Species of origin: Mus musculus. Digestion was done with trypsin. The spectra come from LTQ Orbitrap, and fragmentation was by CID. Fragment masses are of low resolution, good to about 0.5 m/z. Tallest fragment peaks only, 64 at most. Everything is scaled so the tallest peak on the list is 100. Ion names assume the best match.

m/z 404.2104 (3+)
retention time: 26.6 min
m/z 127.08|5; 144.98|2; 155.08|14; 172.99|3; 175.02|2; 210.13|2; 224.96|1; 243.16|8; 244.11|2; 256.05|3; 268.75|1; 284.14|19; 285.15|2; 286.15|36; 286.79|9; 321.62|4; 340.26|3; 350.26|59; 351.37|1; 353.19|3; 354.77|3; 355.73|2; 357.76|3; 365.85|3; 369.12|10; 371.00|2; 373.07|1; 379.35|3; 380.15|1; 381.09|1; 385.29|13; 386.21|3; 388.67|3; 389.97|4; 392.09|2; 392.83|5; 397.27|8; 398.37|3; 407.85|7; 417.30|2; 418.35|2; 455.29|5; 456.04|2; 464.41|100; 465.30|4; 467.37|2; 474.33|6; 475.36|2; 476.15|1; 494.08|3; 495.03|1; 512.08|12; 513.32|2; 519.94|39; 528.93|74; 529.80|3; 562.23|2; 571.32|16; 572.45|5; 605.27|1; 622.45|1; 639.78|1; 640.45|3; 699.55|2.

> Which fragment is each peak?
y5+ at 474.33; y6+ at 571.32; y6++ at 286.15; y8+ at 699.55; y8++ at 350.26; y9++ at 407.85; y10++ at 464.41; y11++ at 528.93; y12+++ at 385.29; b2+ at 155.08; b3+ at 284.14; b4+ at 397.27; b7+ at 640.45; b8++ at 369.12; y11-H2O++ at 519.94; a2+ at 127.08; b4+ 13C at 398.37; y5+ 13C at 475.36; y6+ 13C at 572.45

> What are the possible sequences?
GPELDGAPGGGKR
Reliability: firm, 99%

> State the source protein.
Protein RCC2 (Rcc2, Q8BK67), residues 54 to 66.